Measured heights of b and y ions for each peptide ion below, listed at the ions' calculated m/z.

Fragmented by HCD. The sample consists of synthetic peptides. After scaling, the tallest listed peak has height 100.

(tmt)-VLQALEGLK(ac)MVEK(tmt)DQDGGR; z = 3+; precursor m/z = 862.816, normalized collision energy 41
175.119 = 22 = y1
232.140 = 2 = y2
289.162 = 100 = y3
329.239 = 65 = b1
404.189 = 7 = y4
442.323 = 33 = b2
502.770 = 8 = y7^2
532.247 = 46 = y5
567.291 = 3 = y8^2
570.381 = 46 = b3
616.825 = 3 = y9^2
641.418 = 49 = b4
647.274 = 8 = y6
682.346 = 4 = y10^2
754.502 = 19 = b5
767.398 = 4 = y11^2
823.940 = 2 = y12^2
852.451 = 5 = y13^2
883.545 = 14 = b6
916.972 = 3 = y14^2
940.567 = 19 = b7
973.514 = 2 = y15^2
1004.532 = 6 = y7
1009.033 = 2 = y16^2
1028.100 = 1 = b14^2
1053.651 = 9 = b8
1129.604 = 3 = y18^2
1133.575 = 5 = y8
1149.643 = 2 = b16^2
1223.756 = 4 = b9
1232.643 = 5 = y9
1363.684 = 5 = y10
1533.789 = 3 = y11
1703.895 = 2 = y13

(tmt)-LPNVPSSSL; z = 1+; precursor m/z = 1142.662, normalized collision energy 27
343.254 = 35 = b1
440.307 = 2 = b2
490.251 = 36 = y5
554.350 = 14 = b3
589.319 = 5 = y6
653.418 = 100 = b4
750.471 = 1 = b5
800.415 = 67 = y8
837.503 = 4 = b6
924.535 = 6 = b7
1011.567 = 7 = b8

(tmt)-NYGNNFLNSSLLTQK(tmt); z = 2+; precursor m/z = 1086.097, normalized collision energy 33
344.213 = 75 = b1
376.276 = 100 = y1
504.334 = 57 = y2
507.276 = 44 = b2
564.298 = 24 = b3
605.382 = 94 = y3
678.341 = 28 = b4
718.466 = 51 = y4
792.384 = 45 = b5
831.550 = 21 = y5
914.494 = 3 = y14^2
918.582 = 25 = y6
939.452 = 46 = b6
1005.614 = 35 = y7
1052.536 = 38 = b7
1119.657 = 40 = y8
1166.579 = 24 = b8
1232.741 = 23 = y9
1253.611 = 13 = b9
1340.643 = 13 = b10
1379.810 = 11 = y10
1453.727 = 12 = b11
1493.853 = 6 = y11
1566.811 = 12 = b12
1664.917 = 5 = y13
1667.859 = 4 = b13
1795.918 = 3 = b14
1827.980 = 4 = y14

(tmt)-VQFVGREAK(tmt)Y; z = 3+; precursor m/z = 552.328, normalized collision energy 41
182.081 = 3 = y1
329.239 = 39 = b1
457.297 = 100 = b2
458.782 = 14 = b6^2
476.774 = 8 = y6^2
523.303 = 6 = b7^2
526.309 = 5 = y7^2
539.339 = 31 = y2
599.843 = 9 = y8^2
604.366 = 84 = b3
610.376 = 37 = y3
663.872 = 22 = y9^2
703.434 = 24 = b4
739.419 = 38 = y4
760.456 = 14 = b5
952.541 = 5 = y6
1051.610 = 4 = y7
1116.636 = 7 = b8
1326.737 = 14 = y9

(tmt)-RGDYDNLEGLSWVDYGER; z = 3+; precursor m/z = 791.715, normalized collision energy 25
175.119 = 13 = y1
193.639 = 1 = b1^2
279.664 = 27 = b3^2
304.162 = 2 = y2
361.183 = 8 = y3
418.709 = 91 = b5^2
462.714 = 5 = y7^2
475.730 = 26 = b6^2
506.230 = 4 = y8^2
524.246 = 73 = y4
532.272 = 36 = b7^2
558.320 = 3 = b3
562.772 = 3 = y9^2
591.283 = 1 = y10^2
596.793 = 100 = b8^2
625.304 = 65 = b9^2
639.273 = 37 = y5
655.804 = 2 = y11^2
681.846 = 82 = b10^2
725.362 = 63 = b11^2
738.342 = 46 = y6
818.402 = 27 = b12^2
836.410 = 8 = b5
867.936 = 20 = b13^2
924.421 = 40 = y7
925.450 = 100 = b14^2
950.453 = 7 = b6
1006.981 = 5 = b15^2
1011.453 = 68 = y8
1035.492 = 4 = b16^2
1063.537 = 6 = b7
1100.013 = 10 = b17^2
1124.537 = 11 = y9
1181.559 = 42 = y10
1192.580 = 9 = b8
1249.601 = 10 = b9
1310.601 = 16 = y11
1362.685 = 6 = b10
1423.685 = 2 = y12
1449.717 = 4 = b11
1537.728 = 17 = y13
1815.818 = 3 = y15

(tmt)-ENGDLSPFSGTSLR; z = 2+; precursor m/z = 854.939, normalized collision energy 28
175.119 = 33 = y1
288.203 = 5 = y2
359.213 = 38 = b1
375.235 = 4 = y3
473.256 = 14 = b2
476.283 = 2 = y4
530.277 = 5 = b3
533.304 = 5 = y5
620.336 = 5 = y6
645.304 = 100 = b4
758.388 = 19 = b5
767.405 = 2 = y7
845.420 = 56 = b6
864.457 = 29 = y8
951.489 = 14 = y9
1064.573 = 50 = y10
1089.541 = 6 = b8
1176.573 = 4 = b9
1179.600 = 3 = y11
1233.595 = 2 = b10
1334.643 = 4 = b11
1350.665 = 9 = y13
1421.675 = 2 = b12

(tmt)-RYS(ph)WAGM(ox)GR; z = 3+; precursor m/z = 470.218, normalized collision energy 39
175.119 = 76 = y1
193.639 = 100 = b1^2
232.140 = 50 = y2
254.121 = 1 = y5^2
275.171 = 18 = b2^2
358.670 = 7 = b3^2
379.176 = 3 = y3
386.271 = 19 = b1
436.197 = 23 = y4
507.234 = 20 = y5
515.739 = 3 = b6^2
549.335 = 21 = b2

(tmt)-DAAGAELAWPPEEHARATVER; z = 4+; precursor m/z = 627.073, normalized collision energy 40
175.119 = 73 = y1
304.162 = 3 = y2
345.197 = 34 = b1
401.730 = 2 = y7^2
403.230 = 2 = y3
416.234 = 12 = b2
432.221 = 10 = y11^3
464.572 = 7 = y12^3
470.260 = 16 = y8^2
487.271 = 16 = b3
504.278 = 3 = y4
534.781 = 16 = y9^2
544.293 = 38 = b4
575.315 = 8 = y5
599.302 = 9 = y10^2
615.330 = 44 = b5
647.829 = 52 = y11^2
696.355 = 88 = y12^2
697.352 = 19 = y19^3
744.373 = 100 = b6
789.395 = 12 = y13^2
824.913 = 5 = y14^2
857.457 = 25 = b7
928.494 = 23 = b8

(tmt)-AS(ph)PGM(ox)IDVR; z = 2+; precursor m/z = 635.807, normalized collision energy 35
175.119 = 9 = y1
274.187 = 100 = y2
301.207 = 6 = b1
389.214 = 1 = y3
468.206 = 10 = b2
502.298 = 1 = y4
622.280 = 2 = b4
769.315 = 1 = b5
803.408 = 6 = y7
997.426 = 4 = b7

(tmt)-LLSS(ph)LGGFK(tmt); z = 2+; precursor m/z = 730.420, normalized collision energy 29
343.254 = 100 = b1
376.276 = 98 = y1
456.338 = 73 = b2
523.344 = 14 = y2
543.370 = 30 = b3
580.366 = 31 = y3
637.387 = 67 = y4
750.471 = 74 = y5
1004.502 = 9 = y7

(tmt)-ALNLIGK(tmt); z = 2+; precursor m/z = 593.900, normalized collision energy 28
301.207 = 67 = b1
376.276 = 26 = y1
414.291 = 60 = b2
433.297 = 100 = y2
528.334 = 47 = b3
546.381 = 67 = y3
641.418 = 62 = b4
659.465 = 24 = y4
754.502 = 41 = b5
773.508 = 43 = y5
811.524 = 9 = b6
886.592 = 28 = y6

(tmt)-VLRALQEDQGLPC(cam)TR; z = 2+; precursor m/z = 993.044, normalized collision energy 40
175.119 = 78 = y1
276.167 = 16 = y2
329.239 = 66 = b1
442.323 = 23 = b2
520.327 = 6 = b7^2
533.250 = 53 = y4
577.840 = 39 = b8^2
598.424 = 22 = b3
641.869 = 15 = b9^2
646.334 = 10 = y5
670.380 = 49 = b10^2
703.356 = 13 = y6
726.922 = 11 = b11^2
782.545 = 9 = b5
831.414 = 100 = y7
855.464 = 10 = b13^2
946.441 = 21 = y8
1039.646 = 21 = b7
1154.673 = 96 = b8
1203.542 = 11 = y10
1282.732 = 10 = b9
1316.626 = 9 = y11
1339.753 = 19 = b10
1452.837 = 9 = b11
1810.968 = 12 = b14

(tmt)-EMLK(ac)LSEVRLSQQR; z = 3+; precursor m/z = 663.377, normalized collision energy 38
175.119 = 65 = y1
303.178 = 6 = y2
359.213 = 31 = b1
387.225 = 23 = b4^2
394.230 = 3 = y6^2
431.236 = 6 = y3
443.764 = 100 = y7^2
487.283 = 9 = b6^2
490.253 = 23 = b2
508.286 = 2 = y8^2
518.268 = 18 = y4
551.802 = 6 = y9^2
601.339 = 2 = b8^2
603.337 = 30 = b3
631.352 = 30 = y5
679.389 = 13 = b9^2
693.397 = 7 = y11^2
735.931 = 3 = b10^2
749.939 = 10 = y12^2
773.443 = 47 = b4
779.447 = 8 = b11^2
815.459 = 21 = y13^2
843.477 = 11 = b12^2
886.522 = 17 = y7
907.506 = 18 = b13^2
973.559 = 7 = b6
1102.596 = 10 = y9

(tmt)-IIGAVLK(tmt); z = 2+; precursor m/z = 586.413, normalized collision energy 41
343.254 = 100 = b1
376.276 = 63 = y1
456.338 = 31 = b2
489.360 = 53 = y2
513.360 = 31 = b3
584.397 = 59 = b4
588.428 = 24 = y3
659.465 = 15 = y4
683.465 = 44 = b5
716.487 = 53 = y5
796.549 = 15 = b6
829.571 = 58 = y6